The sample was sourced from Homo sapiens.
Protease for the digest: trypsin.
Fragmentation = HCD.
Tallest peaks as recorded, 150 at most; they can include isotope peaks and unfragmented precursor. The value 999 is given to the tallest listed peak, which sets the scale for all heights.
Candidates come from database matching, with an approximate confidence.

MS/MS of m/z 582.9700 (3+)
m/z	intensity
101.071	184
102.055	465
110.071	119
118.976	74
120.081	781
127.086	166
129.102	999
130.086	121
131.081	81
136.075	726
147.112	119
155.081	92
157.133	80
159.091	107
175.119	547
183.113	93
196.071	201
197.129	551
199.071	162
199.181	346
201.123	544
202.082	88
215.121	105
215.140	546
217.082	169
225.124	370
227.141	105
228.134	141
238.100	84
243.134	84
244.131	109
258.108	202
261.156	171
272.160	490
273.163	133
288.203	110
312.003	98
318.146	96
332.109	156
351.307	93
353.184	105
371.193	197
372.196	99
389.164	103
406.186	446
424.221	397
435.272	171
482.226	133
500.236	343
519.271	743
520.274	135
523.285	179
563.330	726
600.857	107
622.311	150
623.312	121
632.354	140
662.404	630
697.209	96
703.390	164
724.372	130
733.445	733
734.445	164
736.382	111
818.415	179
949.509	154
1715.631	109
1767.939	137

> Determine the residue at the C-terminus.
R, arginine.

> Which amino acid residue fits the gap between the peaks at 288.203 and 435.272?
Taking the difference yields 147.069, in agreement with phenylalanine (F), residue mass 147.068.

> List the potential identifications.
[Acetyl]-SLQELANSEAVQFLR, firm

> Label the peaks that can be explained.
101.071: immonium Q | 102.055: a1 | 120.081: immonium F | 175.119: y1 | 215.140: a2 | 225.124: b2-H2O | 243.134: b2 | 288.203: y2 | 353.184: b3-H2O | 371.193: b3 | 372.196: b3 M+1 | 435.272: y3 | 482.226: b4-H2O | 500.236: b4 | 563.330: y4 | 662.404: y5 | 949.509: y8
Likely also present: SALITDDLTDAIIC[Carbamidomethyl]AR, 3+, precursor 583.30. Ions: 272.160: b3 | 406.186: y3 | 519.271: y4 | 632.354: y5 | 703.390: y6 | 818.415: y7